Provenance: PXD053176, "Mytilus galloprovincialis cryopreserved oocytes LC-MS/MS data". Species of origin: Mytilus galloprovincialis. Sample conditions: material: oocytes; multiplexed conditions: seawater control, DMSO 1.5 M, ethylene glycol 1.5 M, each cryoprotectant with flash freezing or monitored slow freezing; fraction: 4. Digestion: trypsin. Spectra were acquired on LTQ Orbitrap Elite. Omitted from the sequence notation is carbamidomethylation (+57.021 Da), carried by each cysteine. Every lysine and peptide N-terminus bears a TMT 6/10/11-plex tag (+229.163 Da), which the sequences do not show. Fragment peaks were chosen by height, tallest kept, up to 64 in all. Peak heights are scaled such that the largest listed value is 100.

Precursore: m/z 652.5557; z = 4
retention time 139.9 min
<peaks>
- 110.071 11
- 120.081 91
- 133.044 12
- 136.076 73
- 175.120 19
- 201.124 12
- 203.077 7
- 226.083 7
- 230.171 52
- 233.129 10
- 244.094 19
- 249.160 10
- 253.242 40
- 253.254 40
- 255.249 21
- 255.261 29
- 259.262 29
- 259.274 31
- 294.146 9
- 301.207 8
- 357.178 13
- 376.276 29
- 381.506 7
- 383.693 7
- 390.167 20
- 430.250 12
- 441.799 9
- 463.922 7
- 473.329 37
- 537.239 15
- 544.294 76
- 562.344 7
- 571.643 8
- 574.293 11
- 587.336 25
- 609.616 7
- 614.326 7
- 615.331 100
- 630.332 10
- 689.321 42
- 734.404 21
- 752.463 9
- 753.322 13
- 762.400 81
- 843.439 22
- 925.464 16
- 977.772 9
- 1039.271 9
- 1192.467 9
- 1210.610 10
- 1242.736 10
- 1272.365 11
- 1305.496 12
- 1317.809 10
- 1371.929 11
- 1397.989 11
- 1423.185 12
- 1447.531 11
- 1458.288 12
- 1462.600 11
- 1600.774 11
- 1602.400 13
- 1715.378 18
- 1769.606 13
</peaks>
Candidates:
* AENAFYLQDICNSVDTTM[Oxidation]NR | very likely
Mods: oxidation on M18
Molecular formula: C106[13C]4H172N29[15N]O39S2
Monoisotopic mass: 2606.1944 Da
Error: -0.3 ppm
Intensity explained: 50%
Protein: VWFD domain-containing protein (MGAL_10B092382A, A0A8B6HNF8)
Observed mass: 2606.194 Da
Fragment assignments: imm F 120.081 | imm C(cam) 133.044 | imm Y 136.076 | y1 175.120 | whole tag 230.171 | b1 301.207 | int(LQD) 357.178 | b2 430.250 | b3 544.294 | y5-CH4SO 574.293 | a4 587.336 | b4 615.331 | y6-CH4SO 689.321 | a5 734.404 | y6 753.322 | b5 762.400 | b6 925.464